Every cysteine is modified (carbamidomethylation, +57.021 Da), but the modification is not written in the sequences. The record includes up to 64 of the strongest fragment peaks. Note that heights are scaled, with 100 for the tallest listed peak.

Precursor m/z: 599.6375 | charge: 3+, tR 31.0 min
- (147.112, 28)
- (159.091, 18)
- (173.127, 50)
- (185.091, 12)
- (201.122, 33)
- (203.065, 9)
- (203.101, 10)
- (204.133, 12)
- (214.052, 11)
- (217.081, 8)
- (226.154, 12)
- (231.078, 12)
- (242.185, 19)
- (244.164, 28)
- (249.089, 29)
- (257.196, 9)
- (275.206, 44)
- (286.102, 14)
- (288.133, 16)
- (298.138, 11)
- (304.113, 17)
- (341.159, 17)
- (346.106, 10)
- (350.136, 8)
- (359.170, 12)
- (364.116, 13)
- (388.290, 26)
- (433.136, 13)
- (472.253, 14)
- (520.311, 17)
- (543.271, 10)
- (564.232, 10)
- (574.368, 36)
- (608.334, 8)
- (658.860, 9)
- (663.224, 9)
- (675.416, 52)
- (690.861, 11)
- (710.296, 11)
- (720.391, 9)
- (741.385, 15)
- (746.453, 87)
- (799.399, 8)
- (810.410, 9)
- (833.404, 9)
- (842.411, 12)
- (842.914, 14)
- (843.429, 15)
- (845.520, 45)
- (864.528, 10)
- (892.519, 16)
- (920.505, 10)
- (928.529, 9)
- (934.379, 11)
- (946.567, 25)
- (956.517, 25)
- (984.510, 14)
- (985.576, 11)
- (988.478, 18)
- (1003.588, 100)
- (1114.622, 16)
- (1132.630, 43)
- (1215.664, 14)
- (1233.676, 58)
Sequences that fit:
- LSDTM[Oxidation]TEGTVATWLKK (99%)
Mods: oxidation on M5; Formula: C78H129N19O27S; Protein: Dihydrolipoamide acetyltransferase component of pyruvate dehydrogenase complex (Fjoh_1552, A5FJN7); Organism: Flavobacterium johnsoniae; Precursor neutral mass: 1795.891 Da
What each peak is:
- (147.112, 28) (y1)
- (159.091, 18) (Imm-W)
- (173.127, 50) (a2)
- (185.091, 12) (?)
- (201.122, 33) (b2)
- (203.065, 9) (SD internal)
- (203.101, 10) (?)
- (204.133, 12) (?)
- (214.052, 11) (?)
- (217.081, 8) (DT internal)
- (226.154, 12) (?)
- (231.078, 12) (TM[Oxidation]-H2O internal)
- (242.185, 19) (LK internal)
- (244.164, 28) (?)
- (249.089, 29) (TM[Oxidation] internal)
- (257.196, 9) (y2-H2O)
- (275.206, 44) (y2)
- (286.102, 14) (SDT-H2O internal)
- (288.133, 16) (TW internal)
- (298.138, 11) (b3-H2O)
- (304.113, 17) (SDT internal)
- (341.159, 17) (ATW-H2O internal)
- (346.106, 10) (DTM[Oxidation]-H2O internal)
- (350.136, 8) (TM[Oxidation]T internal)
- (359.170, 12) (ATW internal)
- (364.116, 13) (DTM[Oxidation] internal)
- (388.290, 26) (y3)
- (433.136, 13) (?)
- (472.253, 14) (ATWL internal)
- (520.311, 17) (?)
- (543.271, 10) (?)
- (564.232, 10) (b5)
- (574.368, 36) (y4)
- (608.334, 8) (y11-H2O(2+))
- (658.860, 9) (y12-CH4SO(2+))
- (663.224, 9) (?)
- (675.416, 52) (y5)
- (690.861, 11) (y12(2+))
- (710.296, 11) (?)
- (720.391, 9) (?)
- (741.385, 15) (y13(2+))
- (746.453, 87) (y6)
- (799.399, 8) (?)
- (810.410, 9) (y15-CH4SO(2+))
- (833.404, 9) (y15-H2O(2+))
- (842.411, 12) (y15(2+))
- (842.914, 14) (y15(2+) 13C)
- (843.429, 15) (?)
- (845.520, 45) (y7)
- (864.528, 10) (?)
- (892.519, 16) (?)
- (920.505, 10) (?)
- (928.529, 9) (?)
- (934.379, 11) (b9-H2O)
- (946.567, 25) (y8)
- (956.517, 25) (?)
- (984.510, 14) (?)
- (985.576, 11) (y9-H2O)
- (988.478, 18) (?)
- (1003.588, 100) (y9)
- (1114.622, 16) (y10-H2O)
- (1132.630, 43) (y10)
- (1215.664, 14) (y11-H2O)
- (1233.676, 58) (y11)

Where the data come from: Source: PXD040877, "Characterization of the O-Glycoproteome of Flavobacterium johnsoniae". Sample source (organism): Flavobacterium johnsoniae UW101. The digest was prepared with trypsin. The instrument used was Orbitrap Fusion Lumos.